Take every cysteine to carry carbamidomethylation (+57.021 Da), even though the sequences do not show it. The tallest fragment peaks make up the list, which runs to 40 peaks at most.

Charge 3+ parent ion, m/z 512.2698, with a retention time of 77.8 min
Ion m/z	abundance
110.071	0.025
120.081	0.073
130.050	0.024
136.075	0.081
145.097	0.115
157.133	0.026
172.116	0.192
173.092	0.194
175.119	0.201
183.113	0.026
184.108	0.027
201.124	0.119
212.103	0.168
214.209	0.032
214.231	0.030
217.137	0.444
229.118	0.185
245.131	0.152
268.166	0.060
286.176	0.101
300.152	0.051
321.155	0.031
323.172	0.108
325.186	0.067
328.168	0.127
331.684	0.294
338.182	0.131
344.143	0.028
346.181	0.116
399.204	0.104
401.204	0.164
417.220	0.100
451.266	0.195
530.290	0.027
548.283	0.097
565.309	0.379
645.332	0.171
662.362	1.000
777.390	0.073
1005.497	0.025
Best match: MITALDLDPNLYR
Match confidence: very high
Modifications: none | Theoretical neutral mass: 1533.7861 Da | Bonds covered: 11 of 12 | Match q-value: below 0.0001 | Order not fixed by the main ion series: M1-I2
Fragment matches: y1 175.119; y2 338.182; y3 451.266; y4 565.309; y5 662.362; y5^2 331.684; y6 777.390; y8 1005.497; b2 245.131; b3 346.181; b4 417.220; b6 645.332; y2-NH3 321.155; y4-NH3 548.283; y5-NH3^2 323.172; b3-H2O 328.168; b4-H2O 399.204; a2 217.137; TA-CO internal 145.097; TA internal 173.092; PN-CO internal 184.108; LD-CO internal 201.124; PN internal 212.103; LD internal 229.118; ITA-H2O internal 268.166; ITA internal 286.176; PNL internal 325.186; DLD internal 344.143; TALD internal 401.204; imm(Y) 136.075

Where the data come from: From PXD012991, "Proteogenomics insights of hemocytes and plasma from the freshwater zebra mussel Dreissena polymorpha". This sample is of Dreissena polymorpha origin. Digested with trypsin. Tandem mass spectra were obtained on Q Exactive.